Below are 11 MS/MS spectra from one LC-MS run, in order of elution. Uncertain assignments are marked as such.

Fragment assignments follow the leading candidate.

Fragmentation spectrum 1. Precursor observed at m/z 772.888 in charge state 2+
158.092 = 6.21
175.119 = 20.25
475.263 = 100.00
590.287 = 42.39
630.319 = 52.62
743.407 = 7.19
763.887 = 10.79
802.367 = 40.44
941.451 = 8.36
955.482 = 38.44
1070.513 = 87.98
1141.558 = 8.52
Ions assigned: y1 175.119; y4 475.263; y5 590.287; y7 802.367; y11++ 630.319; b7 743.407; b9 955.482; b10 1070.513; b11 1141.558; y1-NH3 158.092; y8-NH3 941.451; precursor-H2O++ 763.887
Peptide candidates:
1. IGDTTVRPDDAQTR 90%
Modified residues: none | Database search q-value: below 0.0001 | From protein: 50S ribosomal protein L30 (rpmD, A0ACD4B4B2) | Residues: 32-45

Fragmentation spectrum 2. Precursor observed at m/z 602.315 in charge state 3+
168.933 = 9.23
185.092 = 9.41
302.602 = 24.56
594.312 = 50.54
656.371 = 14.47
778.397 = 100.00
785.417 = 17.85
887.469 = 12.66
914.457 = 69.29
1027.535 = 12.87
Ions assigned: y5 594.312; y7 778.397; b6 656.371; b7 785.417; b8 914.457; b9 1027.535; int PS 185.092
Peptide candidates:
1. VRTEGIEELPSPHQGR 90%
Modified residues: none | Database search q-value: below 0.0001 | From protein: UDP-N-acetylenolpyruvoylglucosamine reductase (murB, A0AAD3X5M5) | Residues: 70-85

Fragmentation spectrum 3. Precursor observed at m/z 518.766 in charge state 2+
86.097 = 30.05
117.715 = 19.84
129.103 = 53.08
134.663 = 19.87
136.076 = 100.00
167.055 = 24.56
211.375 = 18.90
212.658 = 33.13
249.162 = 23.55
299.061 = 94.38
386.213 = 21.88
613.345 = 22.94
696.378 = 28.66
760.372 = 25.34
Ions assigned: y3 386.213; y5 613.345; y6 760.372; y6-CH4SO 696.378; a2 249.162; Imm-L/I 86.097; Imm-Y 136.076
Peptide candidates:
1. YLM[Oxidation]LNPNR 90%
Modified residues: oxidation on M3 | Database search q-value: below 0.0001

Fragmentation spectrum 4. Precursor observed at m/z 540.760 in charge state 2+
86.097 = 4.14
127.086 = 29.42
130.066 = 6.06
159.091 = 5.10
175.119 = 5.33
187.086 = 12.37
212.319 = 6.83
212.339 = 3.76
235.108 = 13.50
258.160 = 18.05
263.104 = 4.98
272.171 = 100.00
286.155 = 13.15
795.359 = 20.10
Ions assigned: y1 175.119; y2 272.171; y7 795.359; b2 286.155; a2 258.160; int AY 235.108; Imm-W 159.091
Peptide candidates:
1. VWSAYSDPR 90%
Modified residues: none | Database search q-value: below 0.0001

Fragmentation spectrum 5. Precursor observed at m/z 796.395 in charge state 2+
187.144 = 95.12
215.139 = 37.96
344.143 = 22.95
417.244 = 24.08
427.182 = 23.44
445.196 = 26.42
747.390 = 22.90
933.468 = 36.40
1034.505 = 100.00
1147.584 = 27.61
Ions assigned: y5 417.244; y9 747.390; y11 933.468; y12 1034.505; y13 1147.584; b2 215.139; b4 445.196; b4-H2O 427.182; a2 187.144; int LDD 344.143
Peptide candidates:
1. TLDDLTADSATAAAAGK 90%
Modified residues: none | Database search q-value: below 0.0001

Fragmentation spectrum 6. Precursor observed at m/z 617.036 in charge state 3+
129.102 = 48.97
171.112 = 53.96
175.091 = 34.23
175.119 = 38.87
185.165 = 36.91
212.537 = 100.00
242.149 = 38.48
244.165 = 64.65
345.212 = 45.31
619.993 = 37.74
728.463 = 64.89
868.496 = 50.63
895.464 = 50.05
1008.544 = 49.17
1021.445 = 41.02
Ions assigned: y2 244.165; y3 345.212; y7 728.463; y17++ 868.496; b2 171.112; b3 242.149; b9 895.464; b10 1008.544; y1-H2O 129.102
Peptide candidates:
1. IGAEVRPGDILVGKVTPK 90%
Modified residues: none | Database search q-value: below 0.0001

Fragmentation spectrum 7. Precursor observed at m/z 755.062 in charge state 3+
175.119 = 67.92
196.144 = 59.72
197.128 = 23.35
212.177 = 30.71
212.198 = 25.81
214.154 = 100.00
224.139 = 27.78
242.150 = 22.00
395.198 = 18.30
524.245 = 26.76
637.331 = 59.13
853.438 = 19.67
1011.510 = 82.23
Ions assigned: y1 175.119; y4 524.245; y5 637.331; y16++ 853.438; y19++ 1011.510; b2 242.150; b2-H2O 224.139; a2 214.154
Peptide candidates:
1. QLSTQVEAARDAGVTVIAYDR 90%
Modified residues: none | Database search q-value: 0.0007

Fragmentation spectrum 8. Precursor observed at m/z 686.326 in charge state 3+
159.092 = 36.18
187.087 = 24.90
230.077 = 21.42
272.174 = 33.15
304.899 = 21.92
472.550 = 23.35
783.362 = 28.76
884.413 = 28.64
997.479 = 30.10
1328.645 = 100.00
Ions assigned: y6 783.362; y7 884.413; y8 997.479; y11 1328.645; a2 272.174; int GGD 230.077; Imm-W 159.092
Peptide candidates:
1. LWGGDEAPSFITWGHNNR 60%

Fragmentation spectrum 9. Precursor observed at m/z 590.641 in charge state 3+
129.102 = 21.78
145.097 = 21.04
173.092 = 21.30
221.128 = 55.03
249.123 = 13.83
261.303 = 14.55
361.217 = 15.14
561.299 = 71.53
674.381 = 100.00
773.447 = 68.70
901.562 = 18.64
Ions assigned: y3 361.217; y5 561.299; y6 674.381; y7 773.447; y8 901.562; b2 173.092; a2 145.097; int TF-CO 221.128; int TF 249.123
Peptide candidates:
1. ATTFFDDAKVIAEVSR 90%
Modified residues: none | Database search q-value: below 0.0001 | From protein: Pyridoxal 5'-phosphate synthase subunit PdxS (pdxS, A0AAD3X558) | Residues: 257-272

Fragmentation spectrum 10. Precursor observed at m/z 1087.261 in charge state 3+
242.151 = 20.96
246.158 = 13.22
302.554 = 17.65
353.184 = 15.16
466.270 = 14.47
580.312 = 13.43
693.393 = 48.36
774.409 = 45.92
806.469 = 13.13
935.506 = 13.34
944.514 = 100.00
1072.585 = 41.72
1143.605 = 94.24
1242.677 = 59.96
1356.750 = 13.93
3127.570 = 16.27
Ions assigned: y2 246.158; y7 774.409; y9 944.514; y10 1072.585; y11 1143.605; y12 1242.677; b2 242.151; b3-NH3 353.184; b4-NH3 466.270; b5-NH3 580.312; b6-NH3 693.393; b7-NH3 806.469; b8-NH3 935.506
Peptide candidates:
1. QIQLNILEVKNPEADAQLVAQGIAEQLSAR 60%

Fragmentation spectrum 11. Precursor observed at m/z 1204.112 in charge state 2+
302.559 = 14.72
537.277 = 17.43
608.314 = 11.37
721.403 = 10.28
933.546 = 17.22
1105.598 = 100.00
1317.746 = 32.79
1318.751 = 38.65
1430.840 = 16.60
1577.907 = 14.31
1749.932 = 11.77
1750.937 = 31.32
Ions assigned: y5 537.277; y6 608.314; y7 721.403; y9 933.546; y11 1105.598; y13 1317.746; y14 1430.840; y15 1577.907; y17 1749.932; y13 13C 1318.751
Peptide candidates:
1. EVNEGEGDFLLVGDVILAGTGFR 90%
Modified residues: none | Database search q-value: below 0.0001

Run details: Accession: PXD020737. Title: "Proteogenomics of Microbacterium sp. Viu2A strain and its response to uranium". Organism(s): Microbacterium sp. Proteins separated briefly by SDS-PAGE, excised as polyacrylamide bands, trypsin-digested; peptides analysed by nanoLC-MS/MS on a Q Exactive HF with a 180-min gradient. Sample conditions: strain: Viu2A. Protease for the digest: trypsin. Instrument | Q Exactive HF.